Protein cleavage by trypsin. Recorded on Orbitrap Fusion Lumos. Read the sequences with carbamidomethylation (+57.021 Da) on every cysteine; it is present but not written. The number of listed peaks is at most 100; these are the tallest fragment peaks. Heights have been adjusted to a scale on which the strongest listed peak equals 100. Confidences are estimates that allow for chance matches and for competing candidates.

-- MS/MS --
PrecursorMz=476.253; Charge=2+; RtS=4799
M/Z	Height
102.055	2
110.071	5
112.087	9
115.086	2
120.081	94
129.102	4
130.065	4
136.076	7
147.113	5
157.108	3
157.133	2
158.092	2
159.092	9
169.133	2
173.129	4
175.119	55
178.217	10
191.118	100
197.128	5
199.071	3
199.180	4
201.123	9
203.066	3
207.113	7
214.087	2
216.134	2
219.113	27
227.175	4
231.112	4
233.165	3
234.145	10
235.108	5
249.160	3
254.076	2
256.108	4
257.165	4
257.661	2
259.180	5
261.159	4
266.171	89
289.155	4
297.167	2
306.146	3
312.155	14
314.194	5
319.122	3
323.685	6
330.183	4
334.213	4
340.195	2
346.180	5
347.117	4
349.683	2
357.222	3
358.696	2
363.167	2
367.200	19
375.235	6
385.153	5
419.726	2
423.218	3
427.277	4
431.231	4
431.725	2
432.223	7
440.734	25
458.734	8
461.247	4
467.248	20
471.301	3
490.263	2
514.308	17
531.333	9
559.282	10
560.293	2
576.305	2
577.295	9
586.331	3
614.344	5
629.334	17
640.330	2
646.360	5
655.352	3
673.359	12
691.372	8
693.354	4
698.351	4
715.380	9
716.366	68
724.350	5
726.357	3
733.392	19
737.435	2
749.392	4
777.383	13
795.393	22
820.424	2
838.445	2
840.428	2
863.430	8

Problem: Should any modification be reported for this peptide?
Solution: No, nothing to report.

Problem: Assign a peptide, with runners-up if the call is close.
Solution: AFSDSLRR
Est. probability: 90%
Other possibilities: AFSDSIRR [5%]
I/L variants: identical fragment masses.

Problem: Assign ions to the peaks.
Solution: a2 191.118, imm(F) 120.081, y4^2 266.171, y6-NH3 716.366, y1 175.119, b2 219.113, y7^2 440.734, parent-H2O^2 467.248, y6^2 367.200, y6 733.392, y4-NH3 514.308, y5-NH3 629.334, b7 777.383, imm(R-NH3) 112.087, y6-H2O 715.380, internal SL 201.123, y4 531.333, y7-NH3 863.430, y7-NH3^2 432.223, internal FS-CO 207.113, y5^2 323.685, internal FS 235.108, y5 646.360, y2-NH3 314.194, a7 749.392, y4-H2O^2 257.165, y3-NH3 427.277, internal SL-CO 173.129, y1-H2O 157.108, b3 306.146, internal SLR 357.222, internal SD 203.066, y7-H2O^2 431.725, y4-NH3^2 257.661, y1-NH3 158.092

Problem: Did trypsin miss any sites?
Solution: No cut occurred after R7, so the count is 1.

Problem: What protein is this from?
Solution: Retinol dehydrogenase 16 (RDH16, O75452), residues 185 to 192 (not unique: other genes encoding it, 2).

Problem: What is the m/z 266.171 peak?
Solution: The ion observed at m/z 266.171 is y4^2. It represents the last 4 residues (SLRR), charge 2+.

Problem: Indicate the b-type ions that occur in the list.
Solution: b2, b3 and b7.